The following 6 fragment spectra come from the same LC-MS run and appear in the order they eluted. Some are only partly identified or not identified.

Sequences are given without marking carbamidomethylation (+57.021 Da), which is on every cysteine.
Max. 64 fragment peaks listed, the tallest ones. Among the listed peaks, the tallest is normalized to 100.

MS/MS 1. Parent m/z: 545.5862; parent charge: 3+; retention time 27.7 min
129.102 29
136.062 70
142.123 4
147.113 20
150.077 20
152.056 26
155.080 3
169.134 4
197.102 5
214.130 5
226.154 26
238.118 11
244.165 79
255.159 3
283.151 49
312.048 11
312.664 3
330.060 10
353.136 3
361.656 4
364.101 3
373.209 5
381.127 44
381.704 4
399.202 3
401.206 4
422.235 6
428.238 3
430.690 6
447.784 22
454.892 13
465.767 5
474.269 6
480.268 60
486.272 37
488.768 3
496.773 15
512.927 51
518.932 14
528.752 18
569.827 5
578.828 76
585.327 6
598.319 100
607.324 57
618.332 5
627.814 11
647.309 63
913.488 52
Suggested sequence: GRS(+79.97)PPERPVPGT(+79.97)PK, probability 0.90
Cleavages seen: 6 of 13
Taxon: Homo sapiens
What each peak is:
y1-H2O 129.10
y1 147.11
internal PG 155.08
b2-NH3 197.10
b2 214.13
y2-H2O 226.15
y2 244.17
b3-H3PO4 283.15
a3 353.14
b3-NH3 364.10
b3 381.13
b7-H3PO4²⁺ 381.70
b7²⁺ 430.69
parent-H3PO4³⁺ 512.93
b9²⁺ 528.75
y11-H3PO4²⁺ 578.83
y11²⁺ 627.81
b12-H3PO4²⁺ 647.31

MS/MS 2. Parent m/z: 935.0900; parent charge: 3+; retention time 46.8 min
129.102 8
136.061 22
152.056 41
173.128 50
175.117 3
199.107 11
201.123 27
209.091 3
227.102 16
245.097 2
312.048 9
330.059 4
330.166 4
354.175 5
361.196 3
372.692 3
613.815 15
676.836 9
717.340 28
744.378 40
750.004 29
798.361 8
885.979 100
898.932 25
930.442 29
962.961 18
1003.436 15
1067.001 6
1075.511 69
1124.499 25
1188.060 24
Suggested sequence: SLEPEPQQSLEDGS(+79.97)PAKGEPSQAWR, probability 0.85
Cleavages seen: 8 of 24
Taxon: Homo sapiens
What each peak is:
a2 173.13
y1 175.12
internal EP-CO 199.11
b2 201.12
internal EP-H2O 209.09
internal EP 227.10
b3 330.17
internal PQQ 354.18
y2 361.20
y6²⁺ 372.69
y11²⁺ 613.82
y13-H3PO4²⁺ 676.84
y6 744.38
y17-H3PO4²⁺ 898.93
y8 930.44
y18-H3PO4²⁺ 962.96
y18-NH3²⁺ 1003.44
y20-H3PO4²⁺ 1075.51
y20²⁺ 1124.50

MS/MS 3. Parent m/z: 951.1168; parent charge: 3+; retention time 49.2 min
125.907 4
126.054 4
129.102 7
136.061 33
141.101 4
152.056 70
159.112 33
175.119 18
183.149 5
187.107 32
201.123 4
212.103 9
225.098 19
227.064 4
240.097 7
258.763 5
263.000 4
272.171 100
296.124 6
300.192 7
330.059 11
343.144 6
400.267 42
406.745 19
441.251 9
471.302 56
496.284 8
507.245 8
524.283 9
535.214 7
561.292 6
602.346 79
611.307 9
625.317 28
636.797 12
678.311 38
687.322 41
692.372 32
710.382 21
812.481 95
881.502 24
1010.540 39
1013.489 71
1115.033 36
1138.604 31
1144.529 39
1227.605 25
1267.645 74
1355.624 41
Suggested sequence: SVISHSVTSDMQTIEQES(+79.97)PIMAKPR, probability 0.99
Cleavages seen: 14 of 24
Taxon: Homo sapiens
What each peak is:
a2 159.11
y1 175.12
b2 187.11
internal IS 201.12
internal SH 225.10
y2 272.17
b3 300.19
y3 400.27
y7²⁺ 406.75
y8-H3PO4²⁺ 441.25
y4 471.30
a5 496.28
b10²⁺ 507.25
b5 524.28
y5 602.35
b12²⁺ 636.80
b13-H2O²⁺ 678.31
b13²⁺ 687.32
b7-H2O 692.37
b7 710.38
y7 812.48
y8-H3PO4 881.50
y9-H3PO4 1010.54
b10 1013.49
y10-H3PO4 1138.60
b11 1144.53
y11-H3PO4 1267.65
b13-H2O 1355.62

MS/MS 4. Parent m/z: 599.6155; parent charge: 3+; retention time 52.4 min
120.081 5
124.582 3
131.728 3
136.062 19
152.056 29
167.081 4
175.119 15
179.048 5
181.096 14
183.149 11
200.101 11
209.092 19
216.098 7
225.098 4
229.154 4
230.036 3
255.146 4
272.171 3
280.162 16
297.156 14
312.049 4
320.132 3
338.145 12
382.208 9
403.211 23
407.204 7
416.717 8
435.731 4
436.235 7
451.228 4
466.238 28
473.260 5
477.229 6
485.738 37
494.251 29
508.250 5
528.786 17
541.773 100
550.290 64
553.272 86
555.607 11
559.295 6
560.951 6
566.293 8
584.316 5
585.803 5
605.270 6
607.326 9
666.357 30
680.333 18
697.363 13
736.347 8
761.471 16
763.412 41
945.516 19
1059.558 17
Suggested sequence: QPAQSQNLS(+79.97)PLSGFSR, probability 0.99
Cleavages seen: 6 of 15
Taxon: Homo sapiens
What each peak is:
Imm-F 120.08
y1 175.12
b2-NH3 209.09
b3 297.16
y7²⁺ 382.21
b4-H2O 407.20
y8-H3PO4²⁺ 416.72
y4 466.24
y9-H3PO4²⁺ 473.26
y5 553.27
y6 666.36
y7 763.41
y9-H3PO4 945.52
y10-H3PO4 1059.56

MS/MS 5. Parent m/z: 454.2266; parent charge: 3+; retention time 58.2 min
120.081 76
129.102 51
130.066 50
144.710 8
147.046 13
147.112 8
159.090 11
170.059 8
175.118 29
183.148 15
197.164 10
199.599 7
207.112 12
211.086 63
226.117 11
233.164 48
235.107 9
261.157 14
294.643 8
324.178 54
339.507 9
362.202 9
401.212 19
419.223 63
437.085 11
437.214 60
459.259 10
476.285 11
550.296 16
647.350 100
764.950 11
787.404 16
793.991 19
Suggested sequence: KLSFLS(+79.97)WGTNK, probability 0.99
Cleavages seen: 5 of 10
What each peak is:
Imm-F 120.08
y1-H2O 129.10
y1 147.11
Imm-W 159.09
y2 261.16
y5-NH3²⁺ 294.64
y3 362.20
y4-H2O 401.21
y4 419.22
b4-NH3 459.26
b4 476.29
y7-H3PO4 787.40

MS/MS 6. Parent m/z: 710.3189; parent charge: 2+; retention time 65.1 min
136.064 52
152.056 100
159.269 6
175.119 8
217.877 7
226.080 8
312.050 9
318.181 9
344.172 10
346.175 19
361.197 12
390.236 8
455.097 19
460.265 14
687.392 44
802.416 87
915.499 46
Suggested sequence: SS(+79.97)SYLDNLVWR, probability 0.40; S(+79.97)SSYLDNLVWR, probability 0.30; SSS(+79.97)YLDNLVWR, probability 0.20
Taxon: Homo sapiens
What each peak is, taking the likeliest candidate:
y1 175.12
y2-NH3 344.17
y2 361.20
y3 460.27
y5 687.39
y6 802.42
y7 915.50

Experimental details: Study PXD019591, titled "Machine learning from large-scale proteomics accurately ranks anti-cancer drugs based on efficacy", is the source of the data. The sample was prepared from Homo sapiens. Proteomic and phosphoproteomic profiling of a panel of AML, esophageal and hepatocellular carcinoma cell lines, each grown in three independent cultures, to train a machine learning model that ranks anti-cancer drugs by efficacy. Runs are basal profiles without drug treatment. Sample conditions: material: cancer cell line. Protein cleavage by trypsin. For these measurements the instrument was Q Exactive Plus.